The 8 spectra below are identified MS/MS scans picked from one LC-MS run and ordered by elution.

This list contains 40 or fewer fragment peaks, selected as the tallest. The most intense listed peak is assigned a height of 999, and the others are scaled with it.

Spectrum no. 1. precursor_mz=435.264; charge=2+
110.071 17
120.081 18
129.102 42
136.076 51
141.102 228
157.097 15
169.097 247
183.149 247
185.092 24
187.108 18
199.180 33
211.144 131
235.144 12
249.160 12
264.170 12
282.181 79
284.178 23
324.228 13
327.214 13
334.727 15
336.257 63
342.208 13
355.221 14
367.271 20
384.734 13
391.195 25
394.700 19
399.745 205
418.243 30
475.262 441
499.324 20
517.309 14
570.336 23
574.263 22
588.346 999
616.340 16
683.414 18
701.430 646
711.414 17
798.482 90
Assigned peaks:
  141.102 a2
  169.097 b2
  183.149 int. PI-CO
  211.144 int. PI
  264.170 b3-H2O
  282.181 b3
  324.228 int. PII
  327.214 int. IGR
  355.221 b7^2+
  399.745 y8^2+
  418.243 y4
  475.262 y5
  570.336 y6-H2O
  588.346 y6
  683.414 y7-H2O
  701.430 y7
  798.482 y8
Top hit: APIIGRTAA
Confidence: very high, 99%
Monoisotopic mass: 868.5131 Da
Cleavages seen: 6 of 8

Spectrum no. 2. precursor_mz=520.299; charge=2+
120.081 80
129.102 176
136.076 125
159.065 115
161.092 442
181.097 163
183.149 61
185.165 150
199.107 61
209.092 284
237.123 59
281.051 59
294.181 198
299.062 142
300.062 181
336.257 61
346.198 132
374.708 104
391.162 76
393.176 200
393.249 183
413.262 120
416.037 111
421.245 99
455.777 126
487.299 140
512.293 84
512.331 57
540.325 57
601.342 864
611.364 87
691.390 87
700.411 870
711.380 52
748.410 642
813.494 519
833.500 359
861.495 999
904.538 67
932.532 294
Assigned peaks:
  161.092 y2
  199.107 a2
  209.092 b2-H2O
  346.198 b6-H2O^2+
  374.708 b7-H2O^2+
  421.245 b4-H2O
  455.777 y9^2+
  487.299 y5
  601.342 y6
  691.390 b6-H2O
  700.411 y7
  748.410 b7-H2O
  813.494 y8
  861.495 b8-H2O
  932.532 b9-H2O
Top hit: EPIVNRGLAA
Confidence: very high, 99%
Monoisotopic mass: 1038.5822 Da
Cleavages seen: 6 of 9

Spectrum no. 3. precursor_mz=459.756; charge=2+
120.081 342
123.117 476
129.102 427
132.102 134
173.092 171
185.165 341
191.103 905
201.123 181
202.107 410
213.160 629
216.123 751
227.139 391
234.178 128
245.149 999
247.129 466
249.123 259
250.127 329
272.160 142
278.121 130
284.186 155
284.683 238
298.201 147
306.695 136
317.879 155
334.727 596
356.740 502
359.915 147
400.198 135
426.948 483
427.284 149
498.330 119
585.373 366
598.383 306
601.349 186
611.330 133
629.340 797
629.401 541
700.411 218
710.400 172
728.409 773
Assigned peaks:
  173.092 y2-H2O
  191.103 y2
  272.160 y3-H2O
  400.198 int. WGGV
  601.349 a6
  611.330 b6-H2O
  629.340 b6
  700.411 a7
  710.400 b7-H2O
  728.409 b7
Top hit: KTWGGVVTA
Confidence: high, 90%
Monoisotopic mass: 917.4971 Da
Cleavages seen: 2 of 8

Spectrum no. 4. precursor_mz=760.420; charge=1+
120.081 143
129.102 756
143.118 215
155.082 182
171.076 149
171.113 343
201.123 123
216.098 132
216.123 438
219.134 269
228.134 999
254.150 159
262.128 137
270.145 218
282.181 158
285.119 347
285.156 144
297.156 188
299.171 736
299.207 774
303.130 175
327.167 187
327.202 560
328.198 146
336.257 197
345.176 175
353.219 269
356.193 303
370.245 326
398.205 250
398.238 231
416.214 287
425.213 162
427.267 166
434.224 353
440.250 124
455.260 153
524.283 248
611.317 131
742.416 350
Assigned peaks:
  143.118 a2
  171.113 b2
  201.123 y2-H2O
  216.098 int. AGS
  219.134 y2
  228.134 b3
  285.156 int. GVAG
  299.207 a4
  303.130 int. AGSS
  327.202 b4
  345.176 y4-H2O
  370.245 a5
  398.238 b5
  416.214 y5-H2O
  427.267 a6
  434.224 y5
  455.260 b6
  524.283 b7-H2O
  611.317 b8-H2O
  742.416 parent-H2O
Top hit: AVGVAGSSL
Confidence: very high, 99%
Monoisotopic mass: 759.4127 Da
Cleavages seen: 6 of 8

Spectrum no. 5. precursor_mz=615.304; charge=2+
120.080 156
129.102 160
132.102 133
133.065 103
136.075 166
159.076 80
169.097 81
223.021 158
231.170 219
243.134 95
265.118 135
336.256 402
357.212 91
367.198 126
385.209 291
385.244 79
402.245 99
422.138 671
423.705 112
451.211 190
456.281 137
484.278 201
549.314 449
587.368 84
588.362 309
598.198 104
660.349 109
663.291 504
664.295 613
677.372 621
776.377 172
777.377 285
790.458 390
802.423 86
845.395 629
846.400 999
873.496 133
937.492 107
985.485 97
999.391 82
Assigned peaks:
  120.080 F immonium
  132.102 y1
  136.075 Y immonium
  265.118 a2
  402.245 y3
  422.138 b3-H2O
  549.314 y4
  660.349 y5-NH3
  677.372 y5
  790.458 y6
  873.496 y7-CH4SO
  937.492 y7
Top hit: EYM(+15.99)IQFNRL
Confidence: very high, 99%
Monoisotopic mass: 1228.5910 Da
Cleavages seen: 6 of 8

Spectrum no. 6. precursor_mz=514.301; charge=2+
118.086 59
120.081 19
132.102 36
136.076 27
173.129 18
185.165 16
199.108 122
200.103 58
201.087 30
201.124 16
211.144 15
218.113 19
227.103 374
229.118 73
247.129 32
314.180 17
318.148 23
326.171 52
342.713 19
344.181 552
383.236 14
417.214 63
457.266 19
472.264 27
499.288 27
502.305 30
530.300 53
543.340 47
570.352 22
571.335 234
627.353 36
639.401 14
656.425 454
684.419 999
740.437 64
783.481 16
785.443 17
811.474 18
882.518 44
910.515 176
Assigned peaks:
  118.086 y1
  120.081 F immonium
  199.108 int. PE-CO
  211.144 int. IP
  227.103 int. PE
  229.118 y2-H2O
  247.129 y2
  326.171 y3-H2O
  342.713 b6^2+
  344.181 y3
  457.266 y4
  472.264 b4
  543.340 a5
  571.335 b5
  656.425 a6
  684.419 b6
  882.518 a8
  910.515 b8
Top hit: RPAFVIPEV
Confidence: very high, 99%
Monoisotopic mass: 1026.5862 Da
Cleavages seen: 5 of 8

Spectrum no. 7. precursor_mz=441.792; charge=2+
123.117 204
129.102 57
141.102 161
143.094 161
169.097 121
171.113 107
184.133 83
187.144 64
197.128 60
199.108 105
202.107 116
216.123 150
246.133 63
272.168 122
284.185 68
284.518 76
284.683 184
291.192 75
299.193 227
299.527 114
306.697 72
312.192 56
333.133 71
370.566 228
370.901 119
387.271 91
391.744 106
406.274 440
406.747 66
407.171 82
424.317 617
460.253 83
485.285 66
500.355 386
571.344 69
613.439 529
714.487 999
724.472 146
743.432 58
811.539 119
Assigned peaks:
  141.102 a2
  169.097 b2
  171.113 int. PT-CO
  199.108 int. PT
  312.192 int. PTL
  387.271 y3
  406.274 y7^2+
  500.355 y4
  613.439 y5
  714.487 y6
  811.539 y7
Top hit: APTLLRLV
Confidence: very high, 99%
Monoisotopic mass: 881.5698 Da
Cleavages seen: 5 of 7

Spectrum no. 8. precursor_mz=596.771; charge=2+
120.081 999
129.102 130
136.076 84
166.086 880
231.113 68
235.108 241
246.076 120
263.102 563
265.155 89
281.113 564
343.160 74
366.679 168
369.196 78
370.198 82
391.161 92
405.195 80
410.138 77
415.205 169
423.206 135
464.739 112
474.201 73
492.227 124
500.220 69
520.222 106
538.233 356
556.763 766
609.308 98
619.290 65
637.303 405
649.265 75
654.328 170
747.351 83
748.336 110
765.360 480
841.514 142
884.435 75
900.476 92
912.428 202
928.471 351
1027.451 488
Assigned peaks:
  120.081 F immonium
  136.076 Y immonium
  166.086 y1
  263.102 y2-H2O
  281.113 y2
  343.160 int. DVQ
  391.161 int. QFD
  405.195 b3-H2O
  410.138 int. YMD
  423.206 b3
  474.201 int. MDVQ
  520.222 b4-H2O
  538.233 b4
  609.308 a5
  619.290 b5-H2O
  637.303 b5
  747.351 b6-H2O
  748.336 b6-NH3
  765.360 b6
  884.435 a7
  912.428 b7
  1027.451 b8
Top hit: KYMDVQFDF
Confidence: very high, 99%
Monoisotopic mass: 1191.5270 Da
Cleavages seen: 6 of 8

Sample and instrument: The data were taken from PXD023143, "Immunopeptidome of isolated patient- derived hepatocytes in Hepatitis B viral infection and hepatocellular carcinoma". This sample is of Homo sapiens origin. The sample: extract: HLA-I bound peptides (immunoprecipitation). Sample preparation did not include digestion with a protease. Instrument: Orbitrap Fusion Lumos; fragmentation: HCD.